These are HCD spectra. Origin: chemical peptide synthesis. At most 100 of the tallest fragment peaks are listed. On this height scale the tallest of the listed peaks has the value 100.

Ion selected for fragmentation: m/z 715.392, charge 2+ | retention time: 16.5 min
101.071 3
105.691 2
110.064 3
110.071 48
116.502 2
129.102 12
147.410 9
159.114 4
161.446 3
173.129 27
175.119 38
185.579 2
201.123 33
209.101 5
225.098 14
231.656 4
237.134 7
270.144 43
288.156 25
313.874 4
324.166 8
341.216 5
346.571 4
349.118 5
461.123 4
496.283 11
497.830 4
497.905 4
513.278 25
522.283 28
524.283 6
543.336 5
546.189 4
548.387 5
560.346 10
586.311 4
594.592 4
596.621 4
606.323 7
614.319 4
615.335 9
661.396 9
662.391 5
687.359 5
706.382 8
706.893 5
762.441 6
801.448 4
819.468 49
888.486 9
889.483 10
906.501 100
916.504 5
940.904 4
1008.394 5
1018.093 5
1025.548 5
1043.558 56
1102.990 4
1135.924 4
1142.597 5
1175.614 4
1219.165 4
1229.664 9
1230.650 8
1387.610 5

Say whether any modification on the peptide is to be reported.
No, none to report.

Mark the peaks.
175.119 [y1 +R] | 560.346 [y5] | 661.396 [y6 +T] | 762.441 [y7 +T] | 819.468 [y8 +G] | 906.501 [y9 +S] | 1043.558 [y10 +H] | 522.283 [y10^2] | 1229.664 [y12 +SV] | 615.335 [y12^2] | 201.123 [b2 +SL] | 288.156 [b3 +S] | 524.283 [b5 +VH] | 888.486 [y9-H2O] | 1025.548 [y10-H2O] | 513.278 [y10-H2O^2] | 606.323 [y12-H2O^2] | 270.144 [b3-H2O] | 173.129 [a2] | 706.382 [p-H2O^2] | 225.098 [internal HS] | 237.134 [internal VH] | 324.166 [internal SVH] | 110.071 [H immonium]

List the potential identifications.
SLSVHSGTTGSLKR
Certainty: 99%
Competing matches: nothing close